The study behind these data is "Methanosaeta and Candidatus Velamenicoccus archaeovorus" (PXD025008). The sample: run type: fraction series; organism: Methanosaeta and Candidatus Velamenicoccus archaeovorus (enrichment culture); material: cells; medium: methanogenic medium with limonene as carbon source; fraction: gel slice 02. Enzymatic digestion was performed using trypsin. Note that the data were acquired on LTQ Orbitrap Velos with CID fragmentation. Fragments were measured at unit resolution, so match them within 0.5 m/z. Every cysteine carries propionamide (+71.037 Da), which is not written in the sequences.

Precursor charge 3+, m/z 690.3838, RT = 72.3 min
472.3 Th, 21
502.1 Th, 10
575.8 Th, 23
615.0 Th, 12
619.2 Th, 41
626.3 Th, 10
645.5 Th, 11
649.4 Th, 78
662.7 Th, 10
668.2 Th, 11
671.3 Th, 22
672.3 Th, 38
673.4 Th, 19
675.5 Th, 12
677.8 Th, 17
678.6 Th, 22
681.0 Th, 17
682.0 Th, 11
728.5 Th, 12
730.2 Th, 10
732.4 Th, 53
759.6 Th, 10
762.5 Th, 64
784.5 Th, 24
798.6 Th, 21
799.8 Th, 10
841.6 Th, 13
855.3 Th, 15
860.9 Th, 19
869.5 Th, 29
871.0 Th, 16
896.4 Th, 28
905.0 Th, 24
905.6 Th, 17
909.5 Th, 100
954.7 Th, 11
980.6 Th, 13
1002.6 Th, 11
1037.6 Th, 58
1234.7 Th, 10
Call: FLAPGEIILLNENNGLVSR (prob. 99%)
Molecular formula: C93H153N25O28 | Matched intensity: 20% | Bonds covered: 9 of 18 | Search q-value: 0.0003 | Residues the ladder does not order: F1-A3, P4-I7, N11-E12, N14-G15, V17-R19
Peak annotations: 502.1 y9^2, 615.0 y11^2, 645.5 y6, 671.3 y12^2, 759.6 y7, 798.6 b15^2, 841.6 b8, 855.3 b16^2, 869.5 y16^2, 905.0 y17^2 or b17^2, 954.7 b9, 1002.6 y9